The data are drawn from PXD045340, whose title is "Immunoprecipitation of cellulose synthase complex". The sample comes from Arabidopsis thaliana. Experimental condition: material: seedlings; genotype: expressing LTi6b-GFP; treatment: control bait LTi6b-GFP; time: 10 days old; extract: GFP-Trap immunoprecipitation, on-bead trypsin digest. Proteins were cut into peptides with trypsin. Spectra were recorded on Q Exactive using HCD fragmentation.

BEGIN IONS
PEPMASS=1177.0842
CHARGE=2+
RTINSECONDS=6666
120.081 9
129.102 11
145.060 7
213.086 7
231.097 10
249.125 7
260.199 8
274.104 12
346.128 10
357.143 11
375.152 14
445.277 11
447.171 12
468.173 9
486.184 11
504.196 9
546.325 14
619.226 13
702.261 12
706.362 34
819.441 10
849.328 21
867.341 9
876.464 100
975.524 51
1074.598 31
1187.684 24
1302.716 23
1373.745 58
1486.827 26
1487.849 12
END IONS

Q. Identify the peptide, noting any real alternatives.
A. SGETEDTFIADLAVGLSTGQIKT - 0.90

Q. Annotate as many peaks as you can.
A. 120.081 [F immonium], 145.060 [b2], 213.086 [internal ET-H2O], 231.097 [internal ET], 249.125 [internal TF], 274.104 [b3], 357.143 [b4-H2O], 375.152 [b4], 447.171 [internal TEDT], 486.184 [b5-H2O], 504.196 [b5], 546.325 [y5], 619.226 [b6], 702.261 [b7-H2O], 849.328 [b8-H2O], 867.341 [b8], 1074.598 [y11], 1187.684 [y12], 1302.716 [y13], 1373.745 [y14], 1486.827 [y15]

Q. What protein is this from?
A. Bifunctional enolase 2/transcriptional activator (ENO2, P25696), residues 382 to 404 (other genes whose proteins hold it: 2).

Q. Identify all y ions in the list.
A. y5, y11, y12, y13, y14 and y15.

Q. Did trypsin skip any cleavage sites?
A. 1 skipped, after K22.

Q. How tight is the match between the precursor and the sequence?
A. theoretical_mz=1177.0921; error=-6.7 ppm.